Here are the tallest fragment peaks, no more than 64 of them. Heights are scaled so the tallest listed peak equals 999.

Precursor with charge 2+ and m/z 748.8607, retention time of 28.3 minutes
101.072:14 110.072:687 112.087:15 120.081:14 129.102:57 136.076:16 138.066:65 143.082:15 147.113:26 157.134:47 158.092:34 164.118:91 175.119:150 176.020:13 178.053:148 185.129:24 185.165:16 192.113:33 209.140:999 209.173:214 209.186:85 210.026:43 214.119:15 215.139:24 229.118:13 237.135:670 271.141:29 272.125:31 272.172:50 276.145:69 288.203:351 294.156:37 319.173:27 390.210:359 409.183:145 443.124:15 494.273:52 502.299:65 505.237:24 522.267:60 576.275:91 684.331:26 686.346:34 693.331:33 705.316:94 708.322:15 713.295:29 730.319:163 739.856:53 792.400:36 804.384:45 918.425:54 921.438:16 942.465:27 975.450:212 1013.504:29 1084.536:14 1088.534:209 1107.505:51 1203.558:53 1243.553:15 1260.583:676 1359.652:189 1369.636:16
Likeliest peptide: HVGDLGNVEADASGR, 99%
Molecular formula: C60H97N21O24 | Calculated monoisotopic mass: 1495.7015 Da | Mass error: +3.5 ppm | Backbone bonds with an ion: 13 of 14 | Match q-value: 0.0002
Explained peaks: {"immonium H": 110.072, "immonium R-NH3": 112.087, "y1-NH3": 158.092, "y1": 175.119, "a2": 209.140, "NV internal": 214.119, "DL internal": 229.118, "b2": 237.135, "GNV internal": 271.141, "VGD internal": 272.125, "b3-H2O": 276.145, "b3": 294.156, "y3": 319.173, "y4": 390.210, "b4": 409.183, "a5": 494.273, "y5": 505.237, "b5": 522.267, "y6": 576.275, "b7": 693.331, "y7": 705.316, "precursor-H2O^2": 739.856, "b8": 792.400, "y8": 804.384, "y9": 918.425, "b9": 921.438, "y10": 975.450, "y11": 1088.534, "b11": 1107.505, "y12": 1203.558, "y13-NH3": 1243.553, "y13": 1260.583, "y14": 1359.652}

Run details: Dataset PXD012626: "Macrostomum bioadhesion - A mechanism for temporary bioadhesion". The sample was prepared from Macrostomum lignano. Digest: trypsin. Fragmentation was carried out by HCD, with Q Exactive as the instrument.